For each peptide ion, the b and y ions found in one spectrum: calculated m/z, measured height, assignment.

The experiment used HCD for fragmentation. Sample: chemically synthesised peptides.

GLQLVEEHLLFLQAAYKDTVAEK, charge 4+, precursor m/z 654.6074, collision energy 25
147.113 3 y1
171.113 28 b2
299.171 33 b3
412.255 11 b4
511.324 3 b5
548.288 3 y10++
616.340 3 y16+++
640.356 5 b11++
659.354 8 y17+++
662.336 2 y6
668.859 5 y12++
702.369 31 y18+++
735.391 73 y19+++
742.393 14 y13++
773.086 100 y20+++
790.430 2 y7
798.935 8 y14++
815.772 56 y21+++
855.477 5 y15++
924.007 2 y16++
953.494 3 y8
988.528 2 y17++
1024.531 2 y9
1053.049 5 y18++
1102.583 6 y19++

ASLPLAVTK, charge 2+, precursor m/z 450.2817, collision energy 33
147.113 10 y1
159.076 16 b2
248.160 15 y2
272.160 2 b3
314.705 44 y6++
347.229 13 y3
371.247 2 y7++
418.266 22 y4
482.297 9 b5
531.350 16 y5
628.403 100 y6
741.487 8 y7
828.519 4 y8

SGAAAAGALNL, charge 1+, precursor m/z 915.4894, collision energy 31
145.061 3 b2
216.098 16 b3
246.145 30 y2
287.135 27 b4
358.172 59 b5
359.229 10 y3
429.209 45 b6
486.231 65 b7
487.287 5 y5
557.268 100 b8
558.325 9 y6
629.362 5 y7
670.352 29 b9
784.395 9 b10

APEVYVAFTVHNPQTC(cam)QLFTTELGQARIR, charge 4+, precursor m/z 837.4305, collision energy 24
169.097 28 b2
298.140 52 b3
397.208 41 b4
560.271 17 b5
607.814 3 b11++
659.340 21 b6
664.835 14 b12++
673.686 7 y17+++
730.377 14 b7
757.387 17 y19+++
790.410 7 y20+++
824.092 17 y21+++
873.115 31 y22+++
896.794 59 y23+++
897.470 93 y15++
929.817 52 y24+++
961.499 3 y16++
978.493 10 b9
984.171 100 y25+++
1010.026 72 y17++
1017.194 45 y26+++
1060.208 38 y27+++
1067.047 24 y18++
1092.559 3 y28+++
1135.577 17 y19++
1235.635 7 y21++

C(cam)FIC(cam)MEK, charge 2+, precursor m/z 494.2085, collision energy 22
147.113 14 y1
276.155 6 y2
308.106 38 b2
340.659 3 y5++
407.196 9 y3
421.190 12 b3
567.227 47 y4
581.221 4 b4
680.311 100 y5
712.262 1 b5
827.379 16 y6
841.304 6 b6

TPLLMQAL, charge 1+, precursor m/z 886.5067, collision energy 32
199.108 26 b2
312.192 96 b3
425.276 100 b4
556.316 22 b5
684.375 17 b6
755.412 14 b7

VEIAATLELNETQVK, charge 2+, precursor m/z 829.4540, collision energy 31
147.113 12 y1
229.118 100 b2
246.181 10 y2
342.202 32 b3
374.240 9 y3
413.239 11 b4
475.287 23 y4
484.277 4 b5
585.324 5 b6
604.330 9 y5
698.408 2 b7
718.373 28 y6
827.451 3 b8
831.457 33 y7
960.500 45 y8
1073.584 32 y9
1174.631 47 y10
1245.668 33 y11
1316.706 24 y12
1429.790 6 y13

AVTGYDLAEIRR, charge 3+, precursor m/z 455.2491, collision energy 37
171.113 27 b2
175.119 100 y1
222.656 12 y3++
287.177 4 y4++
322.696 9 y5++
379.238 98 y6++
436.751 22 y7++
444.304 11 y3
518.283 17 y8++
546.793 41 y9++
573.347 4 y4
597.317 83 y10++
644.384 16 y5
757.468 7 y6
872.495 8 y7